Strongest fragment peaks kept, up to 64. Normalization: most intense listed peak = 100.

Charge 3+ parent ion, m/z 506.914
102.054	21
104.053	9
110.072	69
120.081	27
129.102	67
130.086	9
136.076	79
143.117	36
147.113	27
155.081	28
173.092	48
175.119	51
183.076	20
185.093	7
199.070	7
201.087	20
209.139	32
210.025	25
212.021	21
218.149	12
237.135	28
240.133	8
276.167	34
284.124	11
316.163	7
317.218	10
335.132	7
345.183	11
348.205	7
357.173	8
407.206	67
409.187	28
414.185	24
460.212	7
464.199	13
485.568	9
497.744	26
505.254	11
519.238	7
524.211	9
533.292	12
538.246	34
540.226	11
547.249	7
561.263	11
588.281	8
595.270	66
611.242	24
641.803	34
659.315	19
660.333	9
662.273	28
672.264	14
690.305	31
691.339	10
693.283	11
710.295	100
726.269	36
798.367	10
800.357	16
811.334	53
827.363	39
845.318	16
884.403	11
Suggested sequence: HVVEQVHEEQER [99%]
Modified residues: none | Molecular formula: C63H99N21O23 | Explained intensity: 23% | Protein match: Paramyosin, long form (Prm, P35415) | Location: 694-705 | Observed mass: 1517.720 Da
Assignments: 175.119 y1, 561.263 y4, 690.305 y5, 827.363 y6, 414.185 y6²⁺, 641.803 y10²⁺, 691.339 y11²⁺, 237.135 b2, 519.238 y8-NH3²⁺, 209.139 a2, 524.211 int(HEEQ), 102.054 imm E, 110.072 imm H

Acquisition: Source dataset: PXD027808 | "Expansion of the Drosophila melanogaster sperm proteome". The sample derives from Drosophila melanogaster. Sample details: strain: w1118; material: sperm from seminal vesicles; time: 7 days old; medium: cornmeal medium. Protease for the digest: trypsin. MS instrument: Q Exactive.